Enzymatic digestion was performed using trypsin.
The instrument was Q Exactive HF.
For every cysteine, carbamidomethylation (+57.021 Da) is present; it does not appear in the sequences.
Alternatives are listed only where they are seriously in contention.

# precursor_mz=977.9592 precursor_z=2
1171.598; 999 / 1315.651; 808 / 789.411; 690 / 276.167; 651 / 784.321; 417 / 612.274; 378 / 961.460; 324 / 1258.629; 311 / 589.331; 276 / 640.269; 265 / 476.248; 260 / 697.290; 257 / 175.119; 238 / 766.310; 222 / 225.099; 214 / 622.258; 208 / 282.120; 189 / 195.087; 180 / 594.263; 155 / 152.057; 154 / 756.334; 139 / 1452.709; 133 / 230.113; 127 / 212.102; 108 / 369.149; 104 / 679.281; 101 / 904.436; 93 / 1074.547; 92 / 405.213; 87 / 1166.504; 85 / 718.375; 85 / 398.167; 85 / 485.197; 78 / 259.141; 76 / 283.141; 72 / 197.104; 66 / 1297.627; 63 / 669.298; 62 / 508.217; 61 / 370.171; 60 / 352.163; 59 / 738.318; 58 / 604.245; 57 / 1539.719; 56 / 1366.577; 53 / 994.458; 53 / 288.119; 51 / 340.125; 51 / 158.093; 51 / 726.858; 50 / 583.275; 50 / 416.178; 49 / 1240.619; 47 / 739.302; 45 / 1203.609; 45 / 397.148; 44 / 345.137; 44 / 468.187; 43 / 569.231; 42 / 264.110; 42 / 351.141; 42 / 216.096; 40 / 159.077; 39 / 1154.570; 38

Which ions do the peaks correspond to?
175.119,y1 +R
276.167,y2 +T
405.213,y3 +E
476.248,y4 +A
589.331,y5 +I
718.375,y6 +E
789.411,y7 +A
904.436,y8 +D
961.460,y9 +G
1074.547,y10 +L
1171.598,y11 +P
1258.629,y12 +S
1315.651,y13 +G
1452.709,y14 +H
726.858,y14(2+)
230.113,b3 +AGT
416.178,b5 +AD
640.269,b7 +SH
697.290,b8 +G
784.321,b9 +S
994.458,b11 +PL
1166.504,b13 +GD
1366.577,b15 +AE
158.093,y1-NH3
259.141,y2-NH3
1154.570,y11-NH3
1240.619,y12-H2O
212.102,b3-H2O
283.141,b4-H2O
398.167,b5-H2O
485.197,b6-H2O
622.258,b7-H2O
679.281,b8-H2O
766.310,b9-H2O
612.274,a7
669.298,a8
159.077,internal GT
195.087,internal HG
197.104,internal SH-CO
225.099,internal SH
264.110,internal SHG-H2O
282.120,internal SHG
288.119,internal TAD
340.125,internal DSH
369.149,internal SHGS
397.148,internal DSHG
583.275,internal PLGDAE

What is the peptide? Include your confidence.
  AGTADSHGSPLGDAEIAETR, 99%

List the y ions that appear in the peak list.
y1, y2, y3, y4, y5, y6, y7, y8, y9, y10, y11, y12, y13 and y14.

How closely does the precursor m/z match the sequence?
Computed m/z 977.9587, giving +0.5 ppm error.

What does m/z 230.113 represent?
The ion b3 accounts for m/z 230.113: the first 3 residues (AGT), charge 1+.

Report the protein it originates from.
Transketolase (tktA, B4EUH6, Proteus mirabilis), residues 255 to 274.